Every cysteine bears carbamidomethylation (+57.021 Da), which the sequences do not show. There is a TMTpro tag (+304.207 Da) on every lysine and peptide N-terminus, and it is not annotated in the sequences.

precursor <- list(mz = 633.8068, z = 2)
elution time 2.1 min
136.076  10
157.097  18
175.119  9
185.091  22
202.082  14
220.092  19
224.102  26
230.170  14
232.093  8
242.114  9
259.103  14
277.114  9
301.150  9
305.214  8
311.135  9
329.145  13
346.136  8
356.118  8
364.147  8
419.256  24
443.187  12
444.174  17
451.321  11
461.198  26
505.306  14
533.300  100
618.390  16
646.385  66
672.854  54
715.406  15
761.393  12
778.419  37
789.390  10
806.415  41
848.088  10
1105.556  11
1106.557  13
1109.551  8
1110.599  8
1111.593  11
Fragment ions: 220.092 [y2], 277.114 [y3], 364.147 [y4], 461.198 [y5], 419.256 [b1], 533.300 [b2], 646.385 [b3], 806.415 [b4], 202.082 [y2-H2O], 259.103 [y3-H2O], 346.136 [y4-H2O], 443.187 [y5-H2O], 444.174 [y5-NH3], 789.390 [b4-NH3], 505.306 [a2], 618.390 [a3], 778.419 [a4], 157.097 [PS-CO internal], 185.091 [PS internal], 224.102 [PSG-H2O internal], 232.093 [SGS internal], 242.114 [PSG internal], 329.145 [PSGS internal], 305.214 [whole tag]
Best match: NNLCPSGSN
Est. probability: 0.99
Modified residues: only the fixed ones | Elemental formula: C44[13C]7H84N14[15N]2O19S | Mass error: -0.3 ppm | Source protein: CD81 antigen (CD81, P60033) | Position in protein: 172-180 | Neutral mass: 1265.599 Da | Specificity: one end was not made by the enzyme | Order not shown by the fragments: S8-N9

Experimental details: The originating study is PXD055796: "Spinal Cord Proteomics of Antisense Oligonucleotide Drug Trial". Sample species: Homo sapiens. Recorded for this sample: run type: fraction series; material: spinal cord tissue; extract: high-pH reversed-phase peptide fraction; fraction: 56. The enzyme used for digestion was trypsin. Fragmentation by HCD; spectra measured on Orbitrap Astral.